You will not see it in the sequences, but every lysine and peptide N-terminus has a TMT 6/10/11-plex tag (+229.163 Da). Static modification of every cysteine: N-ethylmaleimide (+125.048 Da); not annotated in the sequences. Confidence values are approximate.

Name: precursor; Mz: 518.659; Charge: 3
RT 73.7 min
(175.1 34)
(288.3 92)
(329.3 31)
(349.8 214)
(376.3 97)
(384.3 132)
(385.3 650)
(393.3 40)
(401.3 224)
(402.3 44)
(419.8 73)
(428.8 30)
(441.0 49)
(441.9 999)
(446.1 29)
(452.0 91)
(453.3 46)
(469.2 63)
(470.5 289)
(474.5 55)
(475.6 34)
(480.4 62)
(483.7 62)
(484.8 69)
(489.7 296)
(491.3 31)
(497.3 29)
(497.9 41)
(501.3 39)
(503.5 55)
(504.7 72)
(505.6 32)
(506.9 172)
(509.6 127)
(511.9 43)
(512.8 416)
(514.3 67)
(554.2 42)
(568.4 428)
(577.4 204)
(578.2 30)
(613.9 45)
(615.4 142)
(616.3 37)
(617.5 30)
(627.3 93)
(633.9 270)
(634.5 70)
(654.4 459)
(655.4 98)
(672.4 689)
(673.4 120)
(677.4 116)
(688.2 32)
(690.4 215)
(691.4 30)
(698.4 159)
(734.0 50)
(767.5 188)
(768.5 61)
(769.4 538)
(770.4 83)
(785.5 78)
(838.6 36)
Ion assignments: y1 (175.1), y2 (288.3), b1 (329.3), b6 2+ (349.8), b7-H2O 2+ (376.3), y7-H2O 2+ or y3-NH3 (384.3), b7 2+ (385.3), y7 2+ (393.3), y3 (401.3), y3 isotope (402.3), y8 2+ (428.8), b8 2+ (441.9), b9 2+ (470.5), y4-NH3 (497.3), precursor-H2O 3+ (512.8), y4 (514.3), b11-H2O 2+ (568.4), b11 2+ (577.4), y5 (615.4), y5 isotope (616.3), b5 (627.3), b12 2+ (633.9), y6-H2O (654.4), y6 (672.4), y6 isotope (673.4), b13 2+ (690.4), b6 (698.4), y7-H2O (767.5), b7 (769.4), b7 isotope (770.4), y7 (785.5), y8-H2O (838.6)
Interpretation: VGPSGAALGTLILR
ID confidence: 99%
Theoretical neutral mass: 1552.9504 Da
Backbone bonds with an ion: 10 of 13
Protein: Serine/threonine-protein kinase 11-interacting protein (Stk11ip, Q3TAA7)
Organism: Mus musculus
Order not shown by the fragments: G2-G5

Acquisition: The origin of the sample is Mus musculus. Enzyme: trypsin. How were the spectra acquired? On LTQ Orbitrap Velos, using CID. Expect fragment mass errors of up to 0.5 m/z.